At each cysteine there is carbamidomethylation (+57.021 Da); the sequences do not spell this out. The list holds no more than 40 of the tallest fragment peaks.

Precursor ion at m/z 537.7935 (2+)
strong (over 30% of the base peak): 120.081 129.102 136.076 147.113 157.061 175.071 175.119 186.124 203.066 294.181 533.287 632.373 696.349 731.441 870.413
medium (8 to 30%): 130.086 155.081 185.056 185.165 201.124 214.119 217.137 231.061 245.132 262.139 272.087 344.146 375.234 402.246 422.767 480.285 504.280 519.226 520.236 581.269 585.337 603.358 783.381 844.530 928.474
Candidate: DDIVTRLDK (0.99)
Modified residues: none | Molecular formula: C45H79N13O17 | Calculated monoisotopic mass: 1073.5717 Da | Intensity explained: 43% | Bonds covered: 5 of 8 | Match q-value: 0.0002 | Source protein: MHC class I antigen (K9J904) | Location: 267-275 | Order not shown by the fragments: T5-L7
Fragment annotation: y1-18 = 129.102, y1-17 = 130.086, y1 = 147.113, a2 = 203.066, b2 = 231.061, y2 = 262.139, b3 = 344.146, y7(2+) = 422.767, y5 = 632.373, y6 = 731.441, y7 = 844.530, b8 = 928.474
Likely co-fragmented peptide: SDSSYMNIR (2+, m/z 536.74): y1 = 175.119, y3 = 402.246, y4 = 533.287, y5 = 696.349, y6 = 783.381, y7 = 870.413

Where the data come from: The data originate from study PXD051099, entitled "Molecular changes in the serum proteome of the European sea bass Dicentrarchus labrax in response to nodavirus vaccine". Species: Dicentrarchus labrax. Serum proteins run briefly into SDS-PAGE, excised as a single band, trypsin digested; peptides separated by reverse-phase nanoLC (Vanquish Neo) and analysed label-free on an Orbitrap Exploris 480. Conditions of this sample: material: blood serum. For digestion, trypsin was used. Analysis was carried out on Orbitrap Exploris 480.